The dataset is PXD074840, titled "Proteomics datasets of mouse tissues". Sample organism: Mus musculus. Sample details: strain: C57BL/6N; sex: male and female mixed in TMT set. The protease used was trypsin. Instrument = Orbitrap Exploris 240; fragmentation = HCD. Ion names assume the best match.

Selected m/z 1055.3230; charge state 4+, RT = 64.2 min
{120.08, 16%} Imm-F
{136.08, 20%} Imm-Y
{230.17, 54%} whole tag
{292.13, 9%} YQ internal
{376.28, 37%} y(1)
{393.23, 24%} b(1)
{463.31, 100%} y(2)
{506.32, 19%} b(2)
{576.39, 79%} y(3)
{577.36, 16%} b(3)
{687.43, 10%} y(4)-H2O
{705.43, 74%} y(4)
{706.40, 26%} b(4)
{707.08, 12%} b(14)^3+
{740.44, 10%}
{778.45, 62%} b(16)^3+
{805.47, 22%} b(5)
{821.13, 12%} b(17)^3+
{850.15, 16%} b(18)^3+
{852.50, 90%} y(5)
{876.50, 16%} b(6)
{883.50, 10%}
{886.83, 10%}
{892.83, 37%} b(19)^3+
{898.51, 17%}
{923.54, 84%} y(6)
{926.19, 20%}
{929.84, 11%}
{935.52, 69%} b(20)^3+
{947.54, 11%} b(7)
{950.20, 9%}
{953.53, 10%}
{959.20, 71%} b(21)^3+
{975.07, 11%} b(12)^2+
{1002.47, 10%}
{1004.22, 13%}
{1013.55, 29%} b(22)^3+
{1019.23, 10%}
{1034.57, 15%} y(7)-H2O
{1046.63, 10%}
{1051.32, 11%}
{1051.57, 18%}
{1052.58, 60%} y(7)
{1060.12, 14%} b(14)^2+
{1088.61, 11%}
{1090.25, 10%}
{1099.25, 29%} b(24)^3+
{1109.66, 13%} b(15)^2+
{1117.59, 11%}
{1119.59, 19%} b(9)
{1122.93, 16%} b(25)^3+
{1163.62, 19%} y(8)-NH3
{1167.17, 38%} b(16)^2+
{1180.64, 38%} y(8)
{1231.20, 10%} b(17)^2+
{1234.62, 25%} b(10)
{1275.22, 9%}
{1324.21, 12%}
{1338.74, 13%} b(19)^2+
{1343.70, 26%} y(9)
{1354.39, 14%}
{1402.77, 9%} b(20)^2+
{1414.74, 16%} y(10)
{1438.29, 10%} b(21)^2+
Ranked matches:
#1 [+229.1629]-YLAEVAAGDDK[+229.1629]K[+229.1629]GIVDQSQQAYQEAFEISK[+229.1629], probability 99%
Modified residues: a TMT 6/10/11-plex tag on the N-terminus, a TMT 6/10/11-plex tag on K11, a TMT 6/10/11-plex tag on K12 and a TMT 6/10/11-plex tag on K30
Formula: C177[13C]16H305N41[15N]4O59
Theoretical neutral mass: 4217.2667 Da
Mass error: -0.9 ppm
Intensity explained: 86%
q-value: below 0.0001
Measured neutral mass: 4217.263 Da
Order not fixed by the main ion series: G8-D9, G13-I14